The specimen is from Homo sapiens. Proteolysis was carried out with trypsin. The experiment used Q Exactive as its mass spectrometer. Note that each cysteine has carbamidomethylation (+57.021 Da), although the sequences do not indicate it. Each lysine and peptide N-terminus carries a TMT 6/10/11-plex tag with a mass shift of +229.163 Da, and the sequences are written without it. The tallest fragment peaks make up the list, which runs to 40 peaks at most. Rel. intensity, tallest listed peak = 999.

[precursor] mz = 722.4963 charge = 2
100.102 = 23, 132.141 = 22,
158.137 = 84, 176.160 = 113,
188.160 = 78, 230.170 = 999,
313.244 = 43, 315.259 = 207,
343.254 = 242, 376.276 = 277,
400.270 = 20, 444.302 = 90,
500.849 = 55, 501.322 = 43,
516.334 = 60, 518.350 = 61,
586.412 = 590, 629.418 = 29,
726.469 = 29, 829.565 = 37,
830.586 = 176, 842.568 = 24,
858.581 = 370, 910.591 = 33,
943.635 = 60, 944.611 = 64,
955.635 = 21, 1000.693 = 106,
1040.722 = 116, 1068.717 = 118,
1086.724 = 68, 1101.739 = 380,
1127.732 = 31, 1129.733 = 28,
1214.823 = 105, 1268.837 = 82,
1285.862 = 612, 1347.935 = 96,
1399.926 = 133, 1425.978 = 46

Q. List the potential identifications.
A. ITGKPIK, probability 99%

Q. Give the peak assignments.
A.
  376.28 y1 +K
  586.41 y3 +PI
  1000.69 y5 +GK
  500.85 y5(2+)
  1101.74 y6 +T
  343.25 b1 +I
  444.30 b2 +T
  501.32 b3 +G
  858.58 b4 +K
  955.64 b5 +P
  1068.72 b6 +I
  315.26 a1
  830.59 a4
  1040.72 a6
  516.33 int TGK
  230.17 whole tag

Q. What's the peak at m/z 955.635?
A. Peak at m/z 955.635, assigned b5: the first 5 residues (ITGKP), charge 1+.